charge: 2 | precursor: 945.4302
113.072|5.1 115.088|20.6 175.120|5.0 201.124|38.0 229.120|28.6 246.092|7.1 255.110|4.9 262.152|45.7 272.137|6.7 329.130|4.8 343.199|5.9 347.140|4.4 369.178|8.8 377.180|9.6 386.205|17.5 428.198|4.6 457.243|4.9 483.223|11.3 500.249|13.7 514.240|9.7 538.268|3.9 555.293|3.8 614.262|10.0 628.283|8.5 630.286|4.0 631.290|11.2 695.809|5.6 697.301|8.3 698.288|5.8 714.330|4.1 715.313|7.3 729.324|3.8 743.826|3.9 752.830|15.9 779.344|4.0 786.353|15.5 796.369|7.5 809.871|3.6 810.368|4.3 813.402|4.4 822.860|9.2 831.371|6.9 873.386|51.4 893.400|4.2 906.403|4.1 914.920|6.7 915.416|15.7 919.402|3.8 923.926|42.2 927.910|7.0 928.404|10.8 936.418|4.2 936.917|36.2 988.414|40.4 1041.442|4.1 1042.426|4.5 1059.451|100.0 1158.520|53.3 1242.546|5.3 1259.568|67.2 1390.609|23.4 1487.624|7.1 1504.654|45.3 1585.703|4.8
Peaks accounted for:
| m/z | ion |
|---|---|
| 175.120 | y1 |
| 262.152 | y2 |
| 377.180 | y3 |
| 514.240 | y4 |
| 628.283 | y5 |
| 786.353 | y7 |
| 873.386 | y8 |
| 988.414 | y9 |
| 1059.451 | y10 |
| 1158.520 | y11 |
| 1259.568 | y12 |
| 630.286 | y12++ |
| 1390.609 | y13 |
| 695.809 | y13++ |
| 1504.654 | y14 |
| 752.830 | y14++ |
| 831.371 | y15++ |
| 229.120 | b2 |
| 386.205 | b3 |
| 500.249 | b4 |
| 631.290 | b5 |
| 1041.442 | y10-H2O |
| 1042.426 | y10-NH3 |
| 1242.546 | y12-NH3 |
| 1487.624 | y14-NH3 |
| 743.826 | y14-H2O++ |
| 822.860 | y15-NH3++ |
| 369.178 | b3-NH3 |
| 483.223 | b4-NH3 |
| 614.262 | b5-NH3 |
| 714.330 | b6-H2O |
| 715.313 | b6-NH3 |
| 813.402 | b7-H2O |
| 201.124 | a2 |
| 936.418 | precursor-H2O++ |
| 936.917 | precursor-NH3++ |
| 246.092 | internal-NM |
| 272.137 | internal-R[Deamidated]N |
| 329.130 | internal-NMT-H2O |
| 347.140 | internal-NMT |
Top hit: DLR[Deamidated]NMTVADSGTNHDSR
Confidence: 99%
Other contenders: none found
Precursor error: +6.6 ppm
Matched intensity: 80%
Bonds covered: 14 of 16
Organism: Homo sapiens
Measured neutral mass: 1888.846 Da
Stretches of unproven order: D1-L2, G11-T12

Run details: The sample was taken from Homo sapiens. Sample conditions: material: saliva; clinical group: healthy; fraction: 1. Peptides were produced with trypsin as the protease. The fragments were produced by HCD.